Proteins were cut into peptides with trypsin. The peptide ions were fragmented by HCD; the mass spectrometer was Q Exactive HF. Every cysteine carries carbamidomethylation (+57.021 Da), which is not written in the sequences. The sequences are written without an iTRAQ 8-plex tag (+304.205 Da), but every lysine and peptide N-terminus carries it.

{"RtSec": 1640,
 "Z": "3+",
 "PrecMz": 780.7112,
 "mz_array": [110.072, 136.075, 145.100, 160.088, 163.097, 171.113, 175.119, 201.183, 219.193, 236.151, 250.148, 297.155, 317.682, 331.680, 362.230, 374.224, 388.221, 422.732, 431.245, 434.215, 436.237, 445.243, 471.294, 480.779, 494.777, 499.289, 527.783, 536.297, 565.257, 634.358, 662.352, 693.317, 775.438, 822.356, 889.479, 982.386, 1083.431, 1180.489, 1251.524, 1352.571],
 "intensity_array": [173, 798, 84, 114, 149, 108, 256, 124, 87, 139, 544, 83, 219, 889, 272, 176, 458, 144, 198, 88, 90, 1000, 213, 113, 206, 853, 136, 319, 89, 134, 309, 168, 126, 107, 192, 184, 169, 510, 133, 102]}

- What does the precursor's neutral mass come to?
  2339.112 Da, the result of (m/z minus 1.00728) times 3.

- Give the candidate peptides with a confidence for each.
  - GHYLNVTAPTCEQMMQR | 99%

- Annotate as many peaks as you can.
  175.119  y1
434.215  y3
565.257  y4
693.317  y5
822.356  y6
982.386  y7
1083.431  y8
1180.489  y9
1251.524  y10
1352.571  y11
362.230  b1
499.289  b2
250.148  b2 2+
662.352  b3
331.680  b3 2+
775.438  b4
388.221  b4 2+
889.479  b5
445.243  b5 2+
494.777  b6 2+
436.237  b5-H2O 2+
536.297  b7-H2O 2+
471.294  a2
634.358  a3
110.072  H immonium
136.075  Y immonium

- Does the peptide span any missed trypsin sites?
  Count: 0.

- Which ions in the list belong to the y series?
  y1, y3, y4, y5, y6, y7, y8, y9, y10 and y11.

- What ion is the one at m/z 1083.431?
  The peak at m/z 1083.431 belongs to y8, i.e. the last 8 residues (TCEQMMQR), charge 1+.

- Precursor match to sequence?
  Expected m/z 780.7115; deviation -0.4 ppm.